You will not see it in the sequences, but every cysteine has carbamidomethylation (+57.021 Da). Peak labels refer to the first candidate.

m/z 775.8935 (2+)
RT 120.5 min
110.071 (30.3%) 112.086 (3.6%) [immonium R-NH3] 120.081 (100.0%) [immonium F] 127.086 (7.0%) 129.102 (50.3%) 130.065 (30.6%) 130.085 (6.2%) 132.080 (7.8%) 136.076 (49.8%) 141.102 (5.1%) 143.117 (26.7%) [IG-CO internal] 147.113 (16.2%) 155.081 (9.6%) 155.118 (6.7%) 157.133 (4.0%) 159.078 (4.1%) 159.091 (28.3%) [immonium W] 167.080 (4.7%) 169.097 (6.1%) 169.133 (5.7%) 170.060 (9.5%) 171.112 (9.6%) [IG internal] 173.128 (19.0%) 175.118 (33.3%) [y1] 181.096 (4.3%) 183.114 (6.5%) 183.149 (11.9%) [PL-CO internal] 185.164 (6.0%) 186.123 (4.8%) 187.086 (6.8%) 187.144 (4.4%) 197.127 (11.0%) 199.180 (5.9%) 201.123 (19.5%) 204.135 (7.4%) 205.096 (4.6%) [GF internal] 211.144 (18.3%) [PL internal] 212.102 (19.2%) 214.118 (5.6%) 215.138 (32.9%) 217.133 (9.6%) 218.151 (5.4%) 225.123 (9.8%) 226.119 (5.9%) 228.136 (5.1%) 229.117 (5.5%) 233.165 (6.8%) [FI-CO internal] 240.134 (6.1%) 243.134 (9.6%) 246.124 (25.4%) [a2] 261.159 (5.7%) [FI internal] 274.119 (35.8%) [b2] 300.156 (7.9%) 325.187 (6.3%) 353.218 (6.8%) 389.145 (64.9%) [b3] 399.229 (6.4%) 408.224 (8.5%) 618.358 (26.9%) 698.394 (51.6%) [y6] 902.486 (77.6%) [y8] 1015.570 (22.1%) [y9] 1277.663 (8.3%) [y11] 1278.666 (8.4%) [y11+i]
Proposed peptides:
1) SWDFIGFPLQANR (99%)
Mods: none
Theoretical neutral mass: 1549.7678 Da
Matched intensity: 51%
Cleavages seen: 6 of 12
Residues whose order the peaks leave open: S1-W2, G6-F7, P8-N12

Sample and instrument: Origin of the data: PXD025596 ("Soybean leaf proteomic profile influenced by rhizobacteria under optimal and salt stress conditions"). The origin of the sample is Glycine max. Sample conditions: material: leaf; setting: growth chamber, vermiculite; time: 28 days after planting. Enzyme: trypsin. Spectra were acquired on Q Exactive HF.